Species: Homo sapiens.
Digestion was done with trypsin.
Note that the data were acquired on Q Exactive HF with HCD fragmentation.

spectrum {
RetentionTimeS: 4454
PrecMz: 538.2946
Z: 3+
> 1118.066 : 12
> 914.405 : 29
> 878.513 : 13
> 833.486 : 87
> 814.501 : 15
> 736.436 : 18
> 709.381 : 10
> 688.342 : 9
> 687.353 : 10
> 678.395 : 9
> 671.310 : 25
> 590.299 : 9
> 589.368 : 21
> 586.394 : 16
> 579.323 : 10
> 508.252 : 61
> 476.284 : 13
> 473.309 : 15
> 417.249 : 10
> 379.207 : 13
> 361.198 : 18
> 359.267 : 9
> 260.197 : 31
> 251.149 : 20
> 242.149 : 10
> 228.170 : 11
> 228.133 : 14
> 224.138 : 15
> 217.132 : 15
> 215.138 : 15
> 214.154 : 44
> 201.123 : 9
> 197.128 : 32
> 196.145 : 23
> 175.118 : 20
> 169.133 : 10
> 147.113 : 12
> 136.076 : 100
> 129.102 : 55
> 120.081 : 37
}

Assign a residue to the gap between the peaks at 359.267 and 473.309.
Observed difference: 114.042. Matching residue: asparagine (N). Residue mass: 114.043.

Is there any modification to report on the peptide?
No, none.

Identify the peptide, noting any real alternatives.
1) HLQEYQDLLNVKL 99%

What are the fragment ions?
imm(Y) (136.076) | b4 (508.252) | y2 (260.197) | b7 (914.405) | b5 (671.310) | b2 (251.149) | b3-H2O (361.198) | y5 (586.394) | y7 (814.501) | y4 (473.309) | b3 (379.207) | y3 (359.267)